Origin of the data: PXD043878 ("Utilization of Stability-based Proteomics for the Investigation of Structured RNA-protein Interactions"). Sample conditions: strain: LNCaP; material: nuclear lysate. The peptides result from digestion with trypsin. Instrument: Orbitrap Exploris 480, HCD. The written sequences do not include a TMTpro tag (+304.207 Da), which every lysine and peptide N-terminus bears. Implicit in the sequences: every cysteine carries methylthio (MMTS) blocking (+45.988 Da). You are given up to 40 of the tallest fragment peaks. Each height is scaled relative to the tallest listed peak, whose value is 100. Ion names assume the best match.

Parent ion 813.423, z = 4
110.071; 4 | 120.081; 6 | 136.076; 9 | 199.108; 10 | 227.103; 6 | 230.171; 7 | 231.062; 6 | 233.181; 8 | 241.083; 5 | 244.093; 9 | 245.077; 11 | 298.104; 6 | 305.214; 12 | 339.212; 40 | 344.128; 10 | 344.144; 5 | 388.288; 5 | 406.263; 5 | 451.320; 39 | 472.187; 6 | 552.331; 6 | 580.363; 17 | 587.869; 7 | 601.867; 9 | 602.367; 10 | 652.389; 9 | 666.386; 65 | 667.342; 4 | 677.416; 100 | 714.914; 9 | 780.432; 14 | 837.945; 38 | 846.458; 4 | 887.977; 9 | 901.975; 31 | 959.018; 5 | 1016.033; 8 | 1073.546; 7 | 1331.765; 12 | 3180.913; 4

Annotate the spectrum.
y1 (451.320) | y2 (580.363) | y3 (677.416) | y3^2+ (339.212) | b1 (406.263) | b7^2+ (552.331) | b8^2+ (601.867) | b9 (1331.765) | b9^2+ (666.386) | b10^2+ (714.914) | b11^2+ (780.432) | b12^2+ (837.945) | b13^2+ (901.975) | b15^2+ (1016.033) | b16^2+ (1073.546) | int EP-CO (199.108) | int EP (227.103) | int DD (231.062) | int DQ (244.093) | int DE (245.077) | int PMD (344.128) | int LDD (344.144) | int PMDQ (472.187) | immonium F (120.081) | whole tag (305.214) | b8^2+ M+1 (602.367)

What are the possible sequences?
1. TFPRPVTVEPMDQLDDEEGLPEK (secure)

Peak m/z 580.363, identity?
The ion y2 accounts for m/z 580.363: the last 2 residues (EK), charge 1+.